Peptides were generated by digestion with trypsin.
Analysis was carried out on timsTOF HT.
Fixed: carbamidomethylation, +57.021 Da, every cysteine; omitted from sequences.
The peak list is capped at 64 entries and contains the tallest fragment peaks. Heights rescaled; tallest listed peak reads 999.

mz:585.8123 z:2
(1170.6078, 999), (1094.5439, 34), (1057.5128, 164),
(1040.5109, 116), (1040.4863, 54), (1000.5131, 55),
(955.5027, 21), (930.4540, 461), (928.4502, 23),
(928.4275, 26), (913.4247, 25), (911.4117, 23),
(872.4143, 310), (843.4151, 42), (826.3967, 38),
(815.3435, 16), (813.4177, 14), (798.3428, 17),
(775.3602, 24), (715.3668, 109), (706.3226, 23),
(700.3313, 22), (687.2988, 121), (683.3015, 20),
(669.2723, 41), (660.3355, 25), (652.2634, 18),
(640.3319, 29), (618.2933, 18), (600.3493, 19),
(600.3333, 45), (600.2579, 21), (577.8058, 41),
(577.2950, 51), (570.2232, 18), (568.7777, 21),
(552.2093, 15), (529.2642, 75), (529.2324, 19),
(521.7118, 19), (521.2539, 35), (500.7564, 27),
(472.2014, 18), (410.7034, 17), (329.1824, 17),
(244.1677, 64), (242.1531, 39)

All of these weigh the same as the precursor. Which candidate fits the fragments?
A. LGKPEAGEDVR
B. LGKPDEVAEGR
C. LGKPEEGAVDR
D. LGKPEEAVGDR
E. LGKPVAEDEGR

B: LGKPDEVAEGR.

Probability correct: 0.99
Fragment assignments:
* 660.3355 = y6
* 775.3602 = y7
* 872.4143 = y8
* 1000.5131 = y9
* 500.7564 = y9^2
* 1057.5128 = y10
* 529.2642 = y10^2
* 640.3319 = b6
* 1040.5109 = y10-NH3
* 577.2950 = precursor-NH3^2
* 1170.6078 = precursor
Looks chimeric with: IQSQDQIDPK (2+, m/z 586.30): y2 244.1677, b3 329.1824, y5 600.3333, b6 700.3313, y6 715.3668, b7 813.4177, y8 930.4540